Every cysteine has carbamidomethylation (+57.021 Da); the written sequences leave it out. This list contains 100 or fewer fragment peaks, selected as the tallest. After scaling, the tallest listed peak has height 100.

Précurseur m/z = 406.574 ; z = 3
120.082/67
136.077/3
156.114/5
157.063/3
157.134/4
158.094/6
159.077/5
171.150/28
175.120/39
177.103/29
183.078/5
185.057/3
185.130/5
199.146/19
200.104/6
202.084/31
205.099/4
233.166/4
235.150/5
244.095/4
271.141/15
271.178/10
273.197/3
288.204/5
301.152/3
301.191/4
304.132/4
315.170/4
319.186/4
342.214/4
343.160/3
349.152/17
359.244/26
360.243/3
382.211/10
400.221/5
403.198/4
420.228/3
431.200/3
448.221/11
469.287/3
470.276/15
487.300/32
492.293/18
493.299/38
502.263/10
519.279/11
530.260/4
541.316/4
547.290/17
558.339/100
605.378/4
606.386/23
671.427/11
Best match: VVSNFIAQALR (almost certain)
Mods: none
Molecular formula: C55H92N16O15
Monoisotopic mass: 1216.6928 Da
Explained intensity: 70%
Bonds covered: 8 of 10
Neutral mass: 1216.700 Da
Matched peaks: 120.082 imm F, 157.134 internal IA-CO, 158.094 y1-NH3, 171.150 a2, 175.120 y1, 185.130 internal IA, 199.146 b2, 200.104 internal AQ, 202.084 internal SN, 271.141 internal AQA, 271.178 y2-NH3, 288.204 y2, 301.152 internal VSN, 342.214 y3-NH3, 349.152 internal SNF, 359.244 y3, 382.211 b4-H2O, 400.221 b4, 448.221 internal VSNF, 470.276 y4-NH3, 487.300 y4, 530.260 b5-NH3, 541.316 y5-NH3, 547.290 b5, 558.339 y5, 671.427 y6

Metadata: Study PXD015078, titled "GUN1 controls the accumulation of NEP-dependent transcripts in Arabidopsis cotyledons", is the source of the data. The origin of the sample is Arabidopsis thaliana. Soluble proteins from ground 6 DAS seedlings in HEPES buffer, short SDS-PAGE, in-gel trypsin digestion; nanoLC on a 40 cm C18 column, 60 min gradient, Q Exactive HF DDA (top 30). Sample details: strain: Col-0; genotype: wild type; material: seedlings (cotyledons); treatment: lincomycin; time: 6 days after sowing; extract: soluble protein fraction. The proteins underwent trypsin digestion.